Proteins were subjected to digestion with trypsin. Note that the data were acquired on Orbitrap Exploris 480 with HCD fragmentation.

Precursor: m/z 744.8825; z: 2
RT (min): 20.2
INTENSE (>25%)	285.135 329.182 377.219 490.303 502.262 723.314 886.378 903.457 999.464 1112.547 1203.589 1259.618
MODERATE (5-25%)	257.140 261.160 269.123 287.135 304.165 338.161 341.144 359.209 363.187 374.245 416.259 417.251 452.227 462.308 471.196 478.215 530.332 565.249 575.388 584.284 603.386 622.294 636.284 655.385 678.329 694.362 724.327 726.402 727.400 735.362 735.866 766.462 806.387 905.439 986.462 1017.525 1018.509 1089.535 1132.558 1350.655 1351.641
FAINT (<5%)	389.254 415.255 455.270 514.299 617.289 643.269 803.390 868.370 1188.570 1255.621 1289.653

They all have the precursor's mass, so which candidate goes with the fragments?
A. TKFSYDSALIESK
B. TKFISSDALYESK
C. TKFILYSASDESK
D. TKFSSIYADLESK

It's C: TKFILYSASDESK. How many b and y ions match? 6 for A, 8 for B, 14 for C and 6 for D.

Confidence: confident
Fragment matches: 261.16 -> internal FI, 359.21 -> b(3)-H2O, 363.19 -> y(3), 374.25 -> internal FIL, 377.22 -> b(3), 389.25 -> internal KFI, 462.31 -> a(4), 478.22 -> y(4), 490.30 -> b(4), 565.25 -> y(5), 575.39 -> a(5), 603.39 -> b(5), 636.28 -> y(6), 694.36 -> y(12) 2+, 723.31 -> y(7), 868.37 -> y(8)-H2O, 886.38 -> y(8), 999.46 -> y(9), 1112.55 -> y(10), 1255.62 -> b(11), 1259.62 -> y(11)